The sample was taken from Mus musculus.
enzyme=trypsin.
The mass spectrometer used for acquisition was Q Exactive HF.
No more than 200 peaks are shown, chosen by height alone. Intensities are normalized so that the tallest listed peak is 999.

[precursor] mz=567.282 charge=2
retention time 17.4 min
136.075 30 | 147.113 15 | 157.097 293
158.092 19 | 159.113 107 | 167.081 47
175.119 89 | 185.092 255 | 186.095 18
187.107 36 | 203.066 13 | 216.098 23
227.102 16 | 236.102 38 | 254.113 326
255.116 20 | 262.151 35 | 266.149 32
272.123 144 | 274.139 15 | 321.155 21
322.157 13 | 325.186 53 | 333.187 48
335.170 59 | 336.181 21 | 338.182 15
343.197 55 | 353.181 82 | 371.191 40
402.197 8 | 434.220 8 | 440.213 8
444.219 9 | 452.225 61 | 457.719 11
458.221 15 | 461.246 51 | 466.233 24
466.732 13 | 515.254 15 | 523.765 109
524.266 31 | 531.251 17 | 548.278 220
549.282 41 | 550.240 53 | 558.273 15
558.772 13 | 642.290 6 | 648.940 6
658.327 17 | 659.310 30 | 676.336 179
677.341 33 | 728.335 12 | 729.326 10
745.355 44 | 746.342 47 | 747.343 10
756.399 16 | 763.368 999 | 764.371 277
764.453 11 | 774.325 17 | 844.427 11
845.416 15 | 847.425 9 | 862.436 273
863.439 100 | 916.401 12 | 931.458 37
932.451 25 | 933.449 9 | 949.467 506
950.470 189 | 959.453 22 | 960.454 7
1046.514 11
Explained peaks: 175.119 [y1 +R]; 262.151 [y2 +S]; 333.187 [y3 +A]; 461.246 [y4 +Q]; 548.278 [y5 +S]; 676.336 [y6 +Q]; 763.368 [y7 +S]; 862.436 [y8 +V]; 949.467 [y9 +S]; 1046.514 [y10 +P]; 523.765 [y10^2+]; 185.092 [b2 +SP]; 272.123 [b3 +S]; 371.191 [b4 +V]; 458.221 [b5 +S]; 158.092 [y1-NH3]; 444.219 [y4-NH3]; 531.251 [y5-NH3]; 658.327 [y6-H2O]; 659.310 [y6-NH3]; 745.355 [y7-H2O]; 746.342 [y7-NH3]; 844.427 [y8-H2O]; 845.416 [y8-NH3]; 931.458 [y9-H2O]; 466.233 [y9-H2O^2+]; 515.254 [y10-NH3^2+]; 167.081 [b2-H2O]; 254.113 [b3-H2O]; 353.181 [b4-H2O]; 440.213 [b5-H2O]; 157.097 [a2]; 343.197 [a4]; 558.273 [precursor-H2O^2+]; 159.113 [int(SV-CO)]; 187.107 [int(SV)]; 216.098 [int(SQ)]; 274.139 [int(SVS)]; 402.197 [int(SVSQ)]; 186.095 [b2 13C]; 255.116 [b3-H2O 13C]; 466.732 [y9-H2O^2+ 13C]; 524.266 [y10^2+ 13C]; 549.282 [y5 13C]; 558.772 [precursor-H2O^2+ 13C]; 677.341 [y6 13C]; 747.343 [y7-NH3 13C]; 764.371 [y7 13C]; 863.439 [y8 13C]; 950.470 [y9 13C]
Proposed peptide: SPSVSQSQASR, 0.99
Modifications: none | Bond coverage: 10 of 10 | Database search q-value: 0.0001 | Protein match: Activity-dependent neuroprotector homeobox protein (Adnp, Q9Z103) | Protein positions: 408-418 | Taxon: Mus musculus | Precursor neutral mass: 1132.549 Da | Residues the ladder does not order: none